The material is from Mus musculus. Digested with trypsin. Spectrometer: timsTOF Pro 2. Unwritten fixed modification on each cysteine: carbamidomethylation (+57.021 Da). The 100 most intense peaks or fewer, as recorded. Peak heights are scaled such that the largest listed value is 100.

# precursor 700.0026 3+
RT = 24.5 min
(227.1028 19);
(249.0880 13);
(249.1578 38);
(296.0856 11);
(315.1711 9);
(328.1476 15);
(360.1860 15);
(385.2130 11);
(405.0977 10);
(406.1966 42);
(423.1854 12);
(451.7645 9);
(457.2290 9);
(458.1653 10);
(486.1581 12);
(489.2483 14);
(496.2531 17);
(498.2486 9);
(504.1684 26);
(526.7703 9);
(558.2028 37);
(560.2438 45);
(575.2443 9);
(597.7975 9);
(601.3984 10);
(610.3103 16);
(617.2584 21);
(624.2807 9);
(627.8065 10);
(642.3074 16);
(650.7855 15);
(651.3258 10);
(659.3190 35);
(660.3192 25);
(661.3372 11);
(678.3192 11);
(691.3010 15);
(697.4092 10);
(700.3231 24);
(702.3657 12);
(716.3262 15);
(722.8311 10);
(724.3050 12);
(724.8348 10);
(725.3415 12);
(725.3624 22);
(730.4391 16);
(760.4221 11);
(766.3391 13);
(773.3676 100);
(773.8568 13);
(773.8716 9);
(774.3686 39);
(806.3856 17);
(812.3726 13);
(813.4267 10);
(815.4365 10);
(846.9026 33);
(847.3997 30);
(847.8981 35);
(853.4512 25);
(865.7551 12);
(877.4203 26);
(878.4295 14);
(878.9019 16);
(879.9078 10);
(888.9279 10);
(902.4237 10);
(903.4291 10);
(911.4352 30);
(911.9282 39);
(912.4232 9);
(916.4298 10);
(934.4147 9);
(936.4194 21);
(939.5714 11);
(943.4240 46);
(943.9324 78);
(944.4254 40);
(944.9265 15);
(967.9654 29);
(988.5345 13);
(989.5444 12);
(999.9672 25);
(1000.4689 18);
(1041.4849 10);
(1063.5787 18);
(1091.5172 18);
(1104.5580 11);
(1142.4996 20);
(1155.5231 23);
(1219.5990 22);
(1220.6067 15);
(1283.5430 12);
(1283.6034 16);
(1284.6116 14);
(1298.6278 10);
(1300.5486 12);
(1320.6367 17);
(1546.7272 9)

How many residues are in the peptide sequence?
Length: 17 residues.

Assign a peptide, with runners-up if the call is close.
VIECDVVKDYAFVHM(ox)EK [99%]

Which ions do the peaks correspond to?
423.1854 [y3], 496.2531 [y4-CH4SO], 560.2438 [y4], 610.3103 [y10-CH4SO²⁺], 617.2584 [b5], 642.3074 [y10²⁺], 659.3190 [y5], 660.3192 [y5 13C], 716.3262 [b6], 806.3856 [y6], 813.4267 [y7-CH4SO], 846.9026 [y14-CH4SO²⁺], 847.3997 [y14-CH4SO²⁺ 13C], 847.8981 [y14-CH4SO²⁺ 13C2], 877.4203 [y7], 878.4295 [y7 13C], 878.9019 [y14²⁺], 911.9282 [b15²⁺], 912.4232 [b15²⁺ 13C], 934.4147 [y15-H2O²⁺], 943.4240 [y15²⁺], 943.9324 [y15²⁺ 13C], 967.9654 [y16-CH4SO²⁺], 999.9672 [y16²⁺], 1000.4689 [y16²⁺ 13C], 1041.4849 [b9-NH3], 1091.5172 [y9-CH4SO], 1155.5231 [y9], 1283.6034 [y10], 1284.6116 [y10 13C]
Apparently also in the isolation window: IYEFPETDDEEENKLVK/3 at m/z 700.00, with 406.1966 [b3], 601.3984 [y5], 730.4391 [y6], 988.5345 [y8]